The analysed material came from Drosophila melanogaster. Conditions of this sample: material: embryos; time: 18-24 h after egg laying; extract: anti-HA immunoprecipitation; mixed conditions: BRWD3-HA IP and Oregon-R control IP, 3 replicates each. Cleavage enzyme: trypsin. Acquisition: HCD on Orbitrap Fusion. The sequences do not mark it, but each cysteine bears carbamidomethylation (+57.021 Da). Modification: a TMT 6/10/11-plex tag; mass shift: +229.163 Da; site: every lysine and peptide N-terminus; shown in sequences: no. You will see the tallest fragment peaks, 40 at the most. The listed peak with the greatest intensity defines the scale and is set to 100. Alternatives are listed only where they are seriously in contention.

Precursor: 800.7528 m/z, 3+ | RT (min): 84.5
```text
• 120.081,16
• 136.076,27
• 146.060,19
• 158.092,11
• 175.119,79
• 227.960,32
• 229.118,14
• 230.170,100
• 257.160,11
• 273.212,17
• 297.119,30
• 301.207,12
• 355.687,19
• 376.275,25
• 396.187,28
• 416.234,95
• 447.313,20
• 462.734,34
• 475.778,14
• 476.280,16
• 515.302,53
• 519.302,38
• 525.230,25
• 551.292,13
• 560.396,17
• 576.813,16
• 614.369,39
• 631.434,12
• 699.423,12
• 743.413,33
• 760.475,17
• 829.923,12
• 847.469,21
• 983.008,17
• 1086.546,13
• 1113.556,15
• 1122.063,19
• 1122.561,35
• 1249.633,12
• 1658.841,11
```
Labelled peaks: 136.076 is immonium Y; 158.092 is y1-NH3+; 175.119 is y1+; 229.118 is internal-VE; 230.170 is tag ion; 257.160 is y2-NH3+; 273.212 is a1+; 301.207 is b1+; 416.234 is b2+; 515.302 is b3+; 519.302 is y6++; 551.292 is y4+; 576.813 is y7++; 614.369 is b4+; 743.413 is b5+; 1249.633 is y8-H2O+
Peptide matches: {"ADVVESW[+3.9949]IDDKENYVR": "strong"}
PTMs: oxidation to kynurenine on W7
Molecular formula: C100[13C]8H168N24[15N]2O35
Error: -0.4 ppm
Share of listed intensity explained: 54%